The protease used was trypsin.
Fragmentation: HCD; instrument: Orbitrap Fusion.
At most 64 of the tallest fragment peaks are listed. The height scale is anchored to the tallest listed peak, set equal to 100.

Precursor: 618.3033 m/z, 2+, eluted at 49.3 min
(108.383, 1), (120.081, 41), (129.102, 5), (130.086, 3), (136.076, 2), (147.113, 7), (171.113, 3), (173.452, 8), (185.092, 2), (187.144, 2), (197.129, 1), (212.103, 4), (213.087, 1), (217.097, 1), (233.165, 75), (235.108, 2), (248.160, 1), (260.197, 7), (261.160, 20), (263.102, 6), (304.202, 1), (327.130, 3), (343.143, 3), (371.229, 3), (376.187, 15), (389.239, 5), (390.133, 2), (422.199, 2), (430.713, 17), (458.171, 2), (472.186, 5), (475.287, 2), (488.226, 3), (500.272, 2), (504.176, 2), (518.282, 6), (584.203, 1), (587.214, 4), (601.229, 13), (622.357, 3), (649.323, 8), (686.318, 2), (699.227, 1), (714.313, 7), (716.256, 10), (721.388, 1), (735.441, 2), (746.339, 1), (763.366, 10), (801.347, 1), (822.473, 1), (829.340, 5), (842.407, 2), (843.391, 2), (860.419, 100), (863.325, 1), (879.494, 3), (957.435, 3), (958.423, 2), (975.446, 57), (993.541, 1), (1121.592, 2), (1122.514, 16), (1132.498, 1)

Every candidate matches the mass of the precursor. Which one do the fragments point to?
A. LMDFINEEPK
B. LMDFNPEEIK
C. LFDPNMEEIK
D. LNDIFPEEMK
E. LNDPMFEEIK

The answer is LFDPNMEEIK, option C.

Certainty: 0.99
Fragment ions: Imm-F at 120.081 | y1-H2O at 129.102 | y1-NH3 at 130.086 | y1 at 147.113 | internal-DP-CO at 185.092 | internal-PN at 212.103 | internal-DP at 213.087 | a2 at 233.165 | internal-FD-CO at 235.108 | y2 at 260.197 | b2 at 261.160 | internal-FD at 263.102 | internal-DPN at 327.130 | internal-PNM at 343.143 | y3-H2O at 371.229 | b3 at 376.187 | y3 at 389.239 | internal-MEE at 390.133 | y7-NH3++ at 422.199 | y7++ at 430.713 | internal-DPNM at 458.171 | internal-PNME at 472.186 | y8++ at 488.226 | y4-H2O at 500.272 | internal-NMEE at 504.176 | y4 at 518.282 | internal-PNMEE at 601.229 | y5 at 649.323 | internal-PNMEEI at 714.313 | y6-NH3 at 746.339 | y6 at 763.366 | y7-H2O at 842.407 | y7-NH3 at 843.391 | y7 at 860.419 | y8-H2O at 957.435 | y8-NH3 at 958.423 | y8 at 975.446 | y9 at 1122.514
Probably mixed in: LGANGSLFGAVTK/2 at m/z 617.84, with b2 at 171.113 | y2 at 248.160 | y5 at 475.287 | y6 at 622.357 | y7 at 735.441 | y8 at 822.473 | y9 at 879.494 | y10 at 993.541 | y12 at 1121.592